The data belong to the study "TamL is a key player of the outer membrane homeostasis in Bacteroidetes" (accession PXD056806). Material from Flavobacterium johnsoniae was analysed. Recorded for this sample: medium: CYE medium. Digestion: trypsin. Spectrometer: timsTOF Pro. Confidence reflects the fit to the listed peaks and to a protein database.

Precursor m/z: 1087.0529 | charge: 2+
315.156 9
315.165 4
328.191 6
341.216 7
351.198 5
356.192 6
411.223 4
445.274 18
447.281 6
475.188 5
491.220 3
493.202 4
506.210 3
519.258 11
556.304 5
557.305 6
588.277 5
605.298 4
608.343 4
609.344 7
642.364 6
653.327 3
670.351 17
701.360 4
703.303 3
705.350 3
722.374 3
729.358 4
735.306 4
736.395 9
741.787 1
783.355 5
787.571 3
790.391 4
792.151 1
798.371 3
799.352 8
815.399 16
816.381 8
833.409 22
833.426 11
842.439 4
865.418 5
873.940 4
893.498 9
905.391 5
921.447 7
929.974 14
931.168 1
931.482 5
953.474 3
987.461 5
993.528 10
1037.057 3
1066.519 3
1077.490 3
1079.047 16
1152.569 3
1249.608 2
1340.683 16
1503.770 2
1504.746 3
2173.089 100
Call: NTVLQNYPSYTGVQYGAVAK [90%]
PTMs: none
Molecular formula: C98H149N25O31
Calculated monoisotopic mass: 2172.0851 Da
Share of listed intensity explained: 56%
Bonds covered: 8 of 19
Source protein: SusC-like TonB-dependent receptor (Fjoh_3945, A5FCW4)
Organism: Flavobacterium johnsoniae
Measured neutral mass: 2172.091 Da
Labelled peaks: precursor 2173.089, b7 833.409, y5 445.274, b6 670.351, b7-H2O 815.399, y13 1340.683, y17^2 929.974, y10 993.528, y7 736.395, b7-NH3 816.381, internal VLQ 341.216, y17-NH3^2 921.447, internal LQN 356.192, b5 556.304, b3 315.165, b4-NH3 411.223, y6 608.343, b6-NH3 653.327, y14 1503.770